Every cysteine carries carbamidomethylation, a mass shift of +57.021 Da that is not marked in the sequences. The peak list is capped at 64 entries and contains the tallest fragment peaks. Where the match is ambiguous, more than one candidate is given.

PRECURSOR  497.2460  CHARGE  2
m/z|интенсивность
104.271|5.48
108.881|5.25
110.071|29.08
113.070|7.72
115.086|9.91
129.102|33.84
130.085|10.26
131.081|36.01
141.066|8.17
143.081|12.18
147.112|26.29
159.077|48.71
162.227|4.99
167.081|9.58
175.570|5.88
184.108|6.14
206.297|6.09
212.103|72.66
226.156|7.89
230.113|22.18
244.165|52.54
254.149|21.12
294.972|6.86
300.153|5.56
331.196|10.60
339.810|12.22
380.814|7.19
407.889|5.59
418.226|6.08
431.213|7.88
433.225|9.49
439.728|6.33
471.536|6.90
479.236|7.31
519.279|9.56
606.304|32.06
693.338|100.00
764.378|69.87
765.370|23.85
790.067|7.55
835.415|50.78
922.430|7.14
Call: ASAASSTSSPK
Match confidence: 99%
Mods: none
Elemental formula: C39H68N12O18
Calculated monoisotopic mass: 992.4775 Da
Mass error: -0.0 ppm
Intensity explained: 75%
Backbone bonds with an ion: 10 of 10
Protein: Myristoylated alanine-rich C-kinase substrate (MARCKS, P29966)
Residues whose order the peaks leave open: none
Ions assigned: 693.34 y(7)+; 212.10 b(3)-H2O+; 764.38 y(8)+; 244.17 y(2)+; 835.42 y(9)+; 159.08 b(2)+; 131.08 a(2)+; 129.10 y(1)-H2O+; 606.30 y(6)+; 147.11 y(1)+; 230.11 b(3)+; 143.08 AA internal; 331.20 y(3)+; 130.09 y(1)-NH3+; 115.09 AA-CO internal; 519.28 y(5)+; 141.07 b(2)-H2O+; 226.16 y(2)-H2O+; 922.43 y(10)+; 418.23 y(4)+

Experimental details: The sample was taken from Homo sapiens. Experimental condition: material: colorectal tissue, microdissected cells (FFPE); clinical group: adenoma. Peptides were fragmented with HCD.